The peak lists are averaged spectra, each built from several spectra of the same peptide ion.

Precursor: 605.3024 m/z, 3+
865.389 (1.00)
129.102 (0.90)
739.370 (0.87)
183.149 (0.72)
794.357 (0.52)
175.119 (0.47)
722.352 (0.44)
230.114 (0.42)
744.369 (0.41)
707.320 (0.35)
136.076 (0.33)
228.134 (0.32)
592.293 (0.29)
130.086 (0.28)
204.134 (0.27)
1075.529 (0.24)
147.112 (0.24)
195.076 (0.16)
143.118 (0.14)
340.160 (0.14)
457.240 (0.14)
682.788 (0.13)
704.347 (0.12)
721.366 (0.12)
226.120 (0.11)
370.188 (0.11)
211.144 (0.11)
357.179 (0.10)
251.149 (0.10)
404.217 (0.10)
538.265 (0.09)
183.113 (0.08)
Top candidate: TQGLGPANPIASN(deam)STAEGK (0.99)
Mods: deamidation on N13
Monoisotopic mass: 1812.8854 Da
Intensity explained: 78%
Bond coverage: 10 of 18
Species: Escherichia coli
Stretches of unproven order: T1-Q2, G3-G5, P6-N8, P9-I10, S14-T15, A16-E17
What each peak is:
865.389 (1.00) <y9>
129.102 (0.90) <y1-18>
739.370 (0.87) <b8>
183.149 (0.72) <int. PI-28>
794.357 (0.52) <y8>
175.119 (0.47) <unknown>
722.352 (0.44) <b8-17>
230.114 (0.42) <b2>
744.369 (0.41) <unknown>
707.320 (0.35) <y7>
136.076 (0.33) <unknown>
228.134 (0.32) <int. GLG>
592.293 (0.29) <y6>
130.086 (0.28) <y1-17>
204.134 (0.27) <y2>
1075.529 (0.24) <y11>
147.112 (0.24) <y1>
195.076 (0.16) <unknown>
143.118 (0.14) <unknown>
340.160 (0.14) <int. GPAN>
457.240 (0.14) <b5>
682.788 (0.13) <unknown>
704.347 (0.12) <unknown>
721.366 (0.12) <b8-18>
226.120 (0.11) <int. GPA>
370.188 (0.11) <unknown>
211.144 (0.11) <int. PI>
357.179 (0.10) <unknown>
251.149 (0.10) <unknown>
404.217 (0.10) <y4>
538.265 (0.09) <y11^2>
183.113 (0.08) <unknown>

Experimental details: The origin of the sample is Escherichia coli. Precursors were fragmented using HCD.